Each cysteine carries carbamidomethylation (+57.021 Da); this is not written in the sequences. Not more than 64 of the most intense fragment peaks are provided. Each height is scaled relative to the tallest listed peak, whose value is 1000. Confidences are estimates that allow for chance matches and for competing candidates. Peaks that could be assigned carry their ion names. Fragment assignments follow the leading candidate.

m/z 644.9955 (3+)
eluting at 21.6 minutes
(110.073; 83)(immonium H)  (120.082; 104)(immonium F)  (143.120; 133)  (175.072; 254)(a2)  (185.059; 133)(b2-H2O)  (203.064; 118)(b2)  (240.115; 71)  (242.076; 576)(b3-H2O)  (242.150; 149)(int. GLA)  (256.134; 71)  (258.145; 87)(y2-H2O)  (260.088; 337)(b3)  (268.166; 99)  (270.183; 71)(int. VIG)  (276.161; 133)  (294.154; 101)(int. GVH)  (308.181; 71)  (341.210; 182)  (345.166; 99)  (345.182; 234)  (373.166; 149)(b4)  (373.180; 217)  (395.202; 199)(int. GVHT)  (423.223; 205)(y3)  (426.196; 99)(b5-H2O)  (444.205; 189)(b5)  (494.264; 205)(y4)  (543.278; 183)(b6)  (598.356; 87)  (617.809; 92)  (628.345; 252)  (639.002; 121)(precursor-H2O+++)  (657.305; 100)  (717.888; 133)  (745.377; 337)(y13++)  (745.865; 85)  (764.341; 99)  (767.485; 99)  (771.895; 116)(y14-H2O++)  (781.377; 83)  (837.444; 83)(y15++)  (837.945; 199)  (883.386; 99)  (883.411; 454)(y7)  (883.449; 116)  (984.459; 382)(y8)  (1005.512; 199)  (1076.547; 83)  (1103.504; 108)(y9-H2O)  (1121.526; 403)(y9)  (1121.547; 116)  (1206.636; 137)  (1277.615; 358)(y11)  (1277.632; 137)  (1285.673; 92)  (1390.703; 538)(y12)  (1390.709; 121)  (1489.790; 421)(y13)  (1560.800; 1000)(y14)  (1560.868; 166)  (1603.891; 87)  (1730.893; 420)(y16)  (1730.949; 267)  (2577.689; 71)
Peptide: DSGLAVIGVHTPEYAFEK
Certainty: 0.99
Modified residues: none
Monoisotopic mass: 1931.9629 Da
Precursor error: +0.9 ppm
Matched intensity: 65%
Cleavages seen: 11 of 17
Measured neutral mass: 1931.965 Da
Order not fixed by the main ion series: D1-S2, G8-V9, P12-Y14, F16-K18

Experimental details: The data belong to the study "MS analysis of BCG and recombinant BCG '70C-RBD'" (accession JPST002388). The study checks expression of a recombinant fusion protein (MPB70 C-terminal region with the SARS-CoV-2 spike receptor-binding domain) in Mycobacterium bovis BCG. Culture filtrate and cell lysate of parental BCG and recombinant BCG 70C-RBD were separated by SDS-PAGE, and bands near 40 and 60 kDa were analysed by LC-MS/MS. Experimental condition: organism: Mycobacterium bovis BCG; medium: Sauton medium; extract: SDS-PAGE gel band, in-gel trypsin digest. enzyme=trypsin. Run on TripleTOF 5600.